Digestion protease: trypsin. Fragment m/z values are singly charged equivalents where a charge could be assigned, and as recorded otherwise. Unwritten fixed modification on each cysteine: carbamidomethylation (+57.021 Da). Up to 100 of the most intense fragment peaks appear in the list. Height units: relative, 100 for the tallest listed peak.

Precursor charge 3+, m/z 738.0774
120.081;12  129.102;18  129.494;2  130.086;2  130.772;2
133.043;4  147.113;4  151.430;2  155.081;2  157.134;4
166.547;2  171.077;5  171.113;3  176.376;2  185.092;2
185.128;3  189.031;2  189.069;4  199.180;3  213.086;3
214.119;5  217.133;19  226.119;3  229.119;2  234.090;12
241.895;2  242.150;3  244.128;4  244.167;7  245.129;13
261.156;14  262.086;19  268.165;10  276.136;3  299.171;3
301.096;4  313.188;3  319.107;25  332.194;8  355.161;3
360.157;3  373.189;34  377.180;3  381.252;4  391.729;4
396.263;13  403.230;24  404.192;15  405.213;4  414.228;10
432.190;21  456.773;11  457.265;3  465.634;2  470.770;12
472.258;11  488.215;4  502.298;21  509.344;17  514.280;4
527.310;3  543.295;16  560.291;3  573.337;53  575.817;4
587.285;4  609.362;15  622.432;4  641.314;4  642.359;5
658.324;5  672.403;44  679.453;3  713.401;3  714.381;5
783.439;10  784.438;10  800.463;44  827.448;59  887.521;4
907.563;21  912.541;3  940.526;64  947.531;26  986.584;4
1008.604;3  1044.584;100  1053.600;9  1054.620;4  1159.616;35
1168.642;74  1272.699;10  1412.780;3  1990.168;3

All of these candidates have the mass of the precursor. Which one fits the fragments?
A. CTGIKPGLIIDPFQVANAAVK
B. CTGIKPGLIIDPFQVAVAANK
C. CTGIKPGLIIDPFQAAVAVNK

Option B: CTGIKPGLIIDPFQVAVAANK. Ion types: b and y; matched: 21 for A, 24 for B and 20 for C.

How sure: 99%
Marked peaks: 1044.584 = y10, 1168.642 = b11, 940.526 = b9, 827.448 = b8, 573.337 = y6, 672.403 = y7, 800.463 = y8, 1159.616 = y11, 373.189 = internal PFQ, 947.531 = y9, 319.107 = b3, 403.230 = y4, 432.190 = b4, 502.298 = y5, 262.086 = b2, 217.133 = internal PF-CO, 129.102 = y1-H2O, 543.295 = internal PFQVA, 609.362 = internal PGLIID, 261.156 = y2, 245.129 = internal PF, 396.263 = internal GIKP, 234.090 = a2, 470.770 = b9 2+, 120.081 = imm. F, 472.258 = internal PFQV, 414.228 = b8 2+, 268.165 = internal PGL, 783.439 = y8-NH3, 1272.699 = y12, 1053.600 = b10, 332.194 = y3, 642.359 = internal PFQVAV, 488.215 = internal DPFQ, 381.252 = internal PGLI, 133.043 = a1, 514.280 = y10-NH3 2+, 147.113 = y1, 575.817 = b11-H2O 2+, 301.096 = b3-H2O, 244.128 = y2-NH3, 912.541 = a9, 299.171 = internal QVA, 360.157 = internal DPF, 171.113 = internal GI, 276.136 = internal FQ, 1412.780 = b13, 213.086 = internal DP, 560.291 = b5, 313.188 = internal AVAA, 527.310 = b10 2+, 242.150 = internal AVA, 130.086 = y1-NH3, 229.119 = internal ID, 155.081 = internal PG, 185.092 = internal DP-CO